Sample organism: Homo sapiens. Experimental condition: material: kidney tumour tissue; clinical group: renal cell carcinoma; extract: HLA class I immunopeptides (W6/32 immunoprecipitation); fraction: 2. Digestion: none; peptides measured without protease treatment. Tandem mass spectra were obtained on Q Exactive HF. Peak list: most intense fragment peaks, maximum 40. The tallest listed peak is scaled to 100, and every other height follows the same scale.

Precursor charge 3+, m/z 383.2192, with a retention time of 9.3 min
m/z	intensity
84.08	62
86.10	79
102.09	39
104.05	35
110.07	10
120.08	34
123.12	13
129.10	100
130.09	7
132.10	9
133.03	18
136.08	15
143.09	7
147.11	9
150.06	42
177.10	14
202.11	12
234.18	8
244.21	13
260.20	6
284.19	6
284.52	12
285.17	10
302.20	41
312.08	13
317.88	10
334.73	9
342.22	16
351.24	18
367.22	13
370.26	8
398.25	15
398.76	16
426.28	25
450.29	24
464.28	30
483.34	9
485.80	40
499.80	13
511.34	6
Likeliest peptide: KRIREIMAM, almost certain
Modifications: none
Theoretical neutral mass: 1146.6366 Da
Matched intensity: 34%
Bond coverage: 4 of 8
Source protein: Adipocyte enhancer-binding protein 1 (AEBP1, Q8IUX7)
Order not shown by the fragments: K1-E5
Peaks accounted for:
84.08	62	imm(K-NH3)
86.10	79	imm(L/I)
102.09	39	?
104.05	35	imm(M)
110.07	10	?
120.08	34	?
123.12	13	?
129.10	100	?
130.09	7	?
132.10	9	?
133.03	18	?
136.08	15	?
143.09	7	?
147.11	9	?
150.06	42	y1
177.10	14	?
202.11	12	?
234.18	8	?
244.21	13	?
260.20	6	?
284.19	6	?
284.52	12	?
285.17	10	?
302.20	41	?
312.08	13	?
317.88	10	?
334.73	9	?
342.22	16	b5++
351.24	18	?
367.22	13	?
370.26	8	?
398.25	15	?
398.76	16	b6++
426.28	25	?
450.29	24	?
464.28	30	b7++
483.34	9	?
485.80	40	?
499.80	13	b8++
511.34	6	?